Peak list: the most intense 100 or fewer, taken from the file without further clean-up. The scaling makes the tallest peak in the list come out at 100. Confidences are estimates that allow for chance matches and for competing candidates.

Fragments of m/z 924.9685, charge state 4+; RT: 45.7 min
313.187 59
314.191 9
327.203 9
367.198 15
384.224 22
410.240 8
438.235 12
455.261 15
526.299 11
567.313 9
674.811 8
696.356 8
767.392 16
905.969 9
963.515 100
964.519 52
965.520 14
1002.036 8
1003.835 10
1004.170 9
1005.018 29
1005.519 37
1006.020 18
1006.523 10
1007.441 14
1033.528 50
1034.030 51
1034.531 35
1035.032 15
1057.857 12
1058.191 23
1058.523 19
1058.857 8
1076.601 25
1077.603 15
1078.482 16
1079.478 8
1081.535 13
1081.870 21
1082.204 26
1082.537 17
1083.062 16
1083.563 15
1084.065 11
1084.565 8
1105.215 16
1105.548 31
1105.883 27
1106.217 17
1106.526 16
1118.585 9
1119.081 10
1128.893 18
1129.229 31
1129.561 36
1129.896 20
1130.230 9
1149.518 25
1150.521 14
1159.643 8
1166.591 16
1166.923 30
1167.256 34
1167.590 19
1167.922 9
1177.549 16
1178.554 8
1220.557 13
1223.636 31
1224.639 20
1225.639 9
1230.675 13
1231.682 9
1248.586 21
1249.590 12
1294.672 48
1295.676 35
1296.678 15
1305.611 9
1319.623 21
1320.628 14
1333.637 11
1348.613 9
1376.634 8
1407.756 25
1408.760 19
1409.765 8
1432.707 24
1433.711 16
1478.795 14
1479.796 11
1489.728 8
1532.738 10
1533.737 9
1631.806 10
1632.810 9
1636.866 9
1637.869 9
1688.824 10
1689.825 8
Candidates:
#1 AQLAAAYSDDRADIAVGPTSSGTALAM(+15.99)LPVAEEYKK [99%]
Modified residues: oxidation on M27 | Calculated monoisotopic mass: 3695.8353 Da | Precursor error: +2.6 ppm | Explained intensity: 82% | Bond coverage: 21 of 35 | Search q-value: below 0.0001 | From protein: ABC transporter permease (H16_A2257, Q0K9G7) | Species: Cupriavidus necator | Precursor neutral mass: 3695.845 Da | Stretches of unproven order: A1-Q2, Y7-D13, P18-T19, G22-T23, P29-V30, E33-K36
Ion assignments:
313.19,b3
314.19,b3+i
327.20,LAAA internal
367.20,b4-NH3
384.22,b4
438.24,b5-NH3
455.26,b5
526.30,b6
567.31,y4
674.81,b13(2+)
696.36,y5
767.39,y6
905.97,y17(2+)
963.52,y8
964.52,y8+i
965.52,y8+2i
1005.02,y19(2+)
1005.52,y19(2+)+i
1006.02,y19(2+)+2i
1006.52,y19(2+)+3i
1033.53,y20(2+)
1034.03,y20(2+)+i
1034.53,y20(2+)+2i
1035.03,y20(2+)+3i
1057.86,y30(3+)
1058.19,y30(3+)+i
1058.52,y30(3+)+2i
1058.86,y30(3+)+3i
1076.60,y9
1077.60,y9+i
1081.54,y31(3+)
1081.87,y31(3+)+i
1082.20,y31(3+)+2i
1082.54,y31(3+)+3i
1083.06,y21(2+)
1083.56,y21(2+)+i
1084.07,y21(2+)+2i
1084.57,y21(2+)+3i
1105.22,y32(3+)
1105.55,y32(3+)+i
1105.88,y32(3+)+2i
1106.22,y32(3+)+3i
1118.59,y22(2+)
1119.08,y22(2+)+i
1128.89,y33(3+)
1129.23,y33(3+)+i
1129.56,y33(3+)+2i
1129.90,y33(3+)+3i
1159.64,y10-CH4SO
1166.59,y34(3+)
1166.92,y34(3+)+i
1167.26,y34(3+)+2i
1167.59,y34(3+)+3i
1223.64,y10
1224.64,y10+i
1225.64,y10+2i
1230.68,y11-CH4SO
1231.68,y11-CH4SO+i
1294.67,y11
1295.68,y11+i
1296.68,y11+2i
1348.61,b13
1407.76,y12
1408.76,y12+i
1409.77,y12+2i
1478.80,y13
1479.80,y13+i
1532.74,b15
1533.74,b15+i
1631.81,b16
1632.81,b16+i
1636.87,y15
1637.87,y15+i
1688.82,b17
1689.83,b17+i

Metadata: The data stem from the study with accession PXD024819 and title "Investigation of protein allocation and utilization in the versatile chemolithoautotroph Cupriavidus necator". The sample was obtained from Cupriavidus necator H16. The sample: strain: H16 (DSM 428); genome: GCA_000009285.2; material: whole cells; setting: chemostat steady state; medium: minimal medium, ammonium limitation (fructose carbon source); dilution rate: 0.25 per hour. Digestion of the proteins employed trypsin. The spectra come from Q Exactive HF, and fragmentation was by HCD.